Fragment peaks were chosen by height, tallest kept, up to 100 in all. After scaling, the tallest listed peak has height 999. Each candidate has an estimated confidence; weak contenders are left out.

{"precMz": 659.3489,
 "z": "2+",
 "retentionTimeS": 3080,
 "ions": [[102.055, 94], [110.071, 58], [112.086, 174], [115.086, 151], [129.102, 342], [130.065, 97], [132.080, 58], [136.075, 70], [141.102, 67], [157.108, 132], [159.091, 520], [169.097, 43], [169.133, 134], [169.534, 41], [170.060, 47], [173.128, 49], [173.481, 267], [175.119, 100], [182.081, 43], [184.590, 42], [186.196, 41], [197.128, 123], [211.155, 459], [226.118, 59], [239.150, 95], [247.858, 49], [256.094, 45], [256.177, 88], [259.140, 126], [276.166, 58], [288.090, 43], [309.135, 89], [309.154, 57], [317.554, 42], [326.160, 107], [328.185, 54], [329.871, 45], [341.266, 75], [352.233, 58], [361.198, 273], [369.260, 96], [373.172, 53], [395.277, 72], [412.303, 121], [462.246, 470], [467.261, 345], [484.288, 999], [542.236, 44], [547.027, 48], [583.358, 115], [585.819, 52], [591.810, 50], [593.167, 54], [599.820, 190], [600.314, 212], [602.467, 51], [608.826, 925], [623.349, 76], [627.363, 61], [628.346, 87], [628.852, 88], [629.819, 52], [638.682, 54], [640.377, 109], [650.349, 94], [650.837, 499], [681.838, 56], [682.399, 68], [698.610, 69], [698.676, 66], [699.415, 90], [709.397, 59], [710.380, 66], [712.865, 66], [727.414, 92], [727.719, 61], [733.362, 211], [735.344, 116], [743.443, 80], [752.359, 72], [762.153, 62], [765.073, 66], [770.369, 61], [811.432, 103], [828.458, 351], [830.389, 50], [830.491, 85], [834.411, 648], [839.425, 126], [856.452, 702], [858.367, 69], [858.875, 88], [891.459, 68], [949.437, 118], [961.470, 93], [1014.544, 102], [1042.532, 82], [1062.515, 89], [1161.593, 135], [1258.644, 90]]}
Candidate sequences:
1) RVIDVGSEWRT	0.99
Chemical formula: C57H92N18O18
Calculated monoisotopic mass: 1316.6837 Da
Cleavages seen: 10 of 10
Source protein: Transcription initiation factor IIB (GTF2B, Q00403)
Protein positions: 44-54
Species: Homo sapiens
Measured neutral mass: 1316.683 Da
Stretches of unproven order: none
Assigned peaks:
276.17 y2
462.25 y3
735.34 y6
834.41 y7
949.44 y8
1062.52 y9
1161.59 y10
256.18 b2
369.26 b3
484.29 b4
583.36 b5
640.38 b6
727.41 b7
856.45 b8
1042.53 b9
599.82 b10^2+
102.06 y1-18
259.14 y2-17
239.15 b2-17
352.23 b3-17
467.26 b4-17
623.35 b6-17
709.40 b7-18
710.38 b7-17
839.43 b8-17
341.27 a3
699.42 a7
828.46 a8
650.35 precursor-18^2+
650.84 precursor-17^2+
328.19 internal VID
373.17 internal VGSE
112.09 immonium R-17
159.09 immonium W

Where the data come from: Taxonomy: Homo sapiens. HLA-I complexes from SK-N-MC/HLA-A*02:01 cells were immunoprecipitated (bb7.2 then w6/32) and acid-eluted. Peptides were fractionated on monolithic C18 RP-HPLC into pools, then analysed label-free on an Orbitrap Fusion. The sample: run type: fraction series; strain: SK-N-MC expressing HLA-A*02:01; material: cells; health: Ewing sarcoma; treatment: interferon gamma; dose: 100 IU/mL; time: 24 h; extract: HLA class I peptides (bb7.2 immunoprecipitation); fraction: 8. Peptides analyzed as is, no protease digest. Instrument: Orbitrap Fusion (fragmentation by HCD).